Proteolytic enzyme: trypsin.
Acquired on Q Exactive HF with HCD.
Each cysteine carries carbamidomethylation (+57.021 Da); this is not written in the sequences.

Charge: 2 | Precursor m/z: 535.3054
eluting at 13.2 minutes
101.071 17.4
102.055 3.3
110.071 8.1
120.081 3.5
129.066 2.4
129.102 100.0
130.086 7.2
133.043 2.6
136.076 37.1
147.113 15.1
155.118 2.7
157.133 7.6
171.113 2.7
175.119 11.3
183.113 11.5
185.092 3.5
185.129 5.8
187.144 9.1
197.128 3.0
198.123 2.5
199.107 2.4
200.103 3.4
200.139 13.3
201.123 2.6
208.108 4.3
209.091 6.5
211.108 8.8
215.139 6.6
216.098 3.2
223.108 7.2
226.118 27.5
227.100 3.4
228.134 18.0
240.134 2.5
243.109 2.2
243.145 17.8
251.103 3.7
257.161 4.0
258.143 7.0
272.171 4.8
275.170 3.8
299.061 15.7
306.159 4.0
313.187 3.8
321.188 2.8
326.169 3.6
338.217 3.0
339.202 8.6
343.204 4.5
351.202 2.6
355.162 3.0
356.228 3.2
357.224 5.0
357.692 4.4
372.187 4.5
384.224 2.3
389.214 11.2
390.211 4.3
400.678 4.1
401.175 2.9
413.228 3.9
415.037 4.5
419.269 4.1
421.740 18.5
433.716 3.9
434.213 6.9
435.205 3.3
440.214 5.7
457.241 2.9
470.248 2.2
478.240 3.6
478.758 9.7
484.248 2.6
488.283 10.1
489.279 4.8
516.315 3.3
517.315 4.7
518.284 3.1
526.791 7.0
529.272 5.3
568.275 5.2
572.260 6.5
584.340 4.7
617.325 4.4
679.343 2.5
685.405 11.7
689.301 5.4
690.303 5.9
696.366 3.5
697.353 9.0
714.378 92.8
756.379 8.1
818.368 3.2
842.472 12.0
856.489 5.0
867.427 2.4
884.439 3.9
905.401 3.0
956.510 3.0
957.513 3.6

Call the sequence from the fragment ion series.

With m/z 535.3054 and charge 2+, the precursor has a neutral mass of 1068.596 Da.

Take water plus a proton (19.018) as the start and read the y series from the C-terminus:
y1 147.113: +128.095 = K
y2 275.170: +128.057 = Q
y3 389.214: +114.044 = N
y4 488.283: +99.069 = V
y5 617.325: +129.042 = E
y6 714.378: +97.053 = P
y7 842.472: +128.094 = K
y8 956.510: +114.038 = N
Last y ion to whole peptide (MH+): 113.09 = L/I

b ions: N-terminus first, starting mass one proton (1.007):
b2 228.134: +227.127 = perhaps A + R, or L/I + N, or Q + V (order unknown)
b3 356.228: +128.094 = K

Match = LNKPEVNQK, mass (calc.) = 1068.593 Da. These steps cannot tell L from I.

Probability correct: 99%
What each peak is: 147.11 y1; 275.17 y2; 389.21 y3; 488.28 y4; 617.33 y5; 714.38 y6; 357.69 y6^2; 842.47 y7; 421.74 y7^2; 956.51 y8; 478.76 y8^2; 228.13 b2; 356.23 b3; 129.10 y1-18; 130.09 y1-17; 257.16 y2-18; 258.14 y2-17; 372.19 y3-17; 696.37 y6-18; 697.35 y6-17; 413.23 y7-17^2; 470.25 y8-17^2; 211.11 b2-17; 338.22 b3-18; 339.20 b3-17; 200.14 a2; 526.79 prec-17^2; 326.17 int PEV; 440.21 int PEVN; 568.28 int PEVNQ; 101.07 imm. Q; 102.06 imm. E; 957.51 y8 isotope